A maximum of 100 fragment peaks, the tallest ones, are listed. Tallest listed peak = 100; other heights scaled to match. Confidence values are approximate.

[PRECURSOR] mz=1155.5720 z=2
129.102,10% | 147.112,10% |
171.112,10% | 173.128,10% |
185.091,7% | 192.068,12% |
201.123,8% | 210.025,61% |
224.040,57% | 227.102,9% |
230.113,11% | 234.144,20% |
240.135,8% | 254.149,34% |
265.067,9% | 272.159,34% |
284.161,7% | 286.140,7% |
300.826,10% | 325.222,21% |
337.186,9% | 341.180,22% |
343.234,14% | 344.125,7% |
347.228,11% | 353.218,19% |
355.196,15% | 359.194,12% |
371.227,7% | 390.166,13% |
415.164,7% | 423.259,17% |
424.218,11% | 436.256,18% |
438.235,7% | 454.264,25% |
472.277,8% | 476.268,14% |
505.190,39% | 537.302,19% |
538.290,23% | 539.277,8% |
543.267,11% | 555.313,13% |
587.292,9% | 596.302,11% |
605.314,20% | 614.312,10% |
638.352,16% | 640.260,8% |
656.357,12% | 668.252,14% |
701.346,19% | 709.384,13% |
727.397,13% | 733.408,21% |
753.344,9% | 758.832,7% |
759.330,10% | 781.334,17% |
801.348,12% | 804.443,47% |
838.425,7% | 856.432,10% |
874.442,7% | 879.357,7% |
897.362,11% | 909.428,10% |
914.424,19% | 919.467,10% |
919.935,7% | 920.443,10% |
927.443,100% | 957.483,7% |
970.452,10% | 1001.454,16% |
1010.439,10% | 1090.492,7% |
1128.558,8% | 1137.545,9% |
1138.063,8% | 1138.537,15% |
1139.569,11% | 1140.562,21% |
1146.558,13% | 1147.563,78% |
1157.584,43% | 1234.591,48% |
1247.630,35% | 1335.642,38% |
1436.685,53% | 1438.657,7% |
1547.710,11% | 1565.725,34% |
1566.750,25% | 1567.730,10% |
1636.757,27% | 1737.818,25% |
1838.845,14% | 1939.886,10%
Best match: IGTVTTTAETTSPMDAKEELSK
Confidence in the match: 0.99
Modifications: none | Formula: C96H164N24O39S | Theoretical neutral mass: 2309.1308 Da | Matched intensity: 47% | Bonds covered: 19 of 21 | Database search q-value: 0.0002 | Observed mass: 2309.129 Da | Stretches of unproven order: I1-G2, P13-M14
Annotated peaks:
mz,ion
147.112,y_1
234.144,y_2
347.228,y_3
476.268,y_4
605.314,y_5
733.408,y_6
804.443,y_7
919.467,y_8
1147.563,y_10
1234.591,y_11
1335.642,y_12
1436.685,y_13
1565.725,y_14
1636.757,y_15
1737.818,y_16
1838.845,y_17
919.935,y_17++
1939.886,y_18
970.452,y_18++
171.112,b_2
272.159,b_3
371.227,b_4
472.277,b_5
874.442,b_9
129.102,y_1-H2O
1547.710,y_14-H2O
254.149,b_3-H2O
353.218,b_4-H2O
454.264,b_5-H2O
555.313,b_6-H2O
656.357,b_7-H2O
727.397,b_8-H2O
856.432,b_9-H2O
957.483,b_10-H2O
909.428,b_18-NH3++
343.234,a_4
1146.558,parent-H2O++
173.128,internal TV-CO
185.091,internal SP
201.123,internal TV
286.140,internal TSP
344.125,internal PMD
359.194,internal GTVT
415.164,internal PMDA
920.443,y_17++ iso1

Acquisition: The sample was digested using trypsin. These spectra were measured on Q Exactive HF.